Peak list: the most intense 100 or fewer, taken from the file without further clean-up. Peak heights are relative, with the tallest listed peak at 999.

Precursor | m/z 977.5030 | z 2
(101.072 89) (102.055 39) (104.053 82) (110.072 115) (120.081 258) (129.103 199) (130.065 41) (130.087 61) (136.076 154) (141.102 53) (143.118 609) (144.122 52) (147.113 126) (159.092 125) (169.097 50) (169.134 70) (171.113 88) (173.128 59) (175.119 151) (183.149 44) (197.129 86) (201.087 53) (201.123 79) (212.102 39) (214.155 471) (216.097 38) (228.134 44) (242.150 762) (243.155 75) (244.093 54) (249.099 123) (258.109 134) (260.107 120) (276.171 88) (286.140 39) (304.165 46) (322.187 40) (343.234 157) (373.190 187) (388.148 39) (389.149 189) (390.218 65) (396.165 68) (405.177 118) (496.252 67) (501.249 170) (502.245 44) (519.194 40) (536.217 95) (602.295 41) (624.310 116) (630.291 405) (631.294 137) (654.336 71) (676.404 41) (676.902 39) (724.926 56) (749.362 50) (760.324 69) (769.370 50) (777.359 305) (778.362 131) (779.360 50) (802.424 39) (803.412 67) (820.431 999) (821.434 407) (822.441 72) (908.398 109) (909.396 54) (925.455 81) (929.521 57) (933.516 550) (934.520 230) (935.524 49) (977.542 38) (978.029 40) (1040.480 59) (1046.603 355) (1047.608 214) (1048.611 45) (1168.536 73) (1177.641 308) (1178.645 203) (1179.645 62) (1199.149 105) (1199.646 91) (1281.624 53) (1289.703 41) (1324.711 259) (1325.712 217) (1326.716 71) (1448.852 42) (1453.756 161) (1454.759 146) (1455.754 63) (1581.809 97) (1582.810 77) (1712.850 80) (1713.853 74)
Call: [Carbamidomethyl]-LAMQEFMILPVGASSFR
Probability: 0.90
Competing matches: none
PTMs: carbamidomethylation on the N-terminus | Formula: C88H140N22O24S2 | Monoisotopic mass: 1952.9852 Da | Explained intensity: 78% | Bonds covered: 13 of 16 | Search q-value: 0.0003 | Measured neutral mass: 1952.991 Da | Residues the ladder does not order: P10-V11, G12-A13
Fragment ions:
* 820.431 = y8
* 242.150 = b2
* 143.118 = a1
* 933.516 = y9
* 214.155 = a2
* 821.434 = y8 iso1
* 630.291 = b5
* 1046.603 = y10
* 1177.641 = y11
* 777.359 = b6
* 1324.711 = y12
* 120.081 = immonium F
* 934.520 = y9 iso1
* 1325.712 = y12 iso1
* 1047.608 = y10 iso1
* 1178.645 = y11 iso1
* 389.149 = MQE internal
* 373.190 = b3
* 501.249 = b4
* 1453.756 = y13
* 175.119 = y1
* 1454.759 = y13 iso1
* 631.294 = b5 iso1
* 258.109 = QE internal
* 778.362 = b6 iso1
* 260.107 = MQ internal
* 405.177 = QEF internal
* 624.310 = y6
* 908.398 = b7
* 1581.809 = y14
* 536.217 = MQEF internal
* 101.072 = immonium Q
* 171.113 = b1
* 197.129 = PV internal
* 104.053 = immonium M
* 1712.850 = y15
* 1582.810 = y14 iso1
* 243.155 = b2 iso1
* 1713.853 = y15 iso1
* 822.441 = y8 iso2
* 1326.716 = y12 iso2
* 169.134 = PV-CO internal
* 803.412 = y8-NH3
* 496.252 = y4
* 1455.754 = y13 iso2
* 1179.645 = y11 iso2
* 909.396 = b7 iso1
* 144.122 = a1 iso1
* 779.360 = b6 iso2
* 749.362 = a6
* 935.524 = y9 iso2
* 1048.611 = y10 iso2
* 228.134 = VGA internal
* 602.295 = a5
* 322.187 = y2
* 802.424 = y8-H2O
* 102.055 = immonium E
* 216.097 = GAS internal

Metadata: Organisms in this study: Homo sapiens and Mus musculus. Enzymatic digestion was performed using trypsin. The spectra were recorded with HCD fragmentation.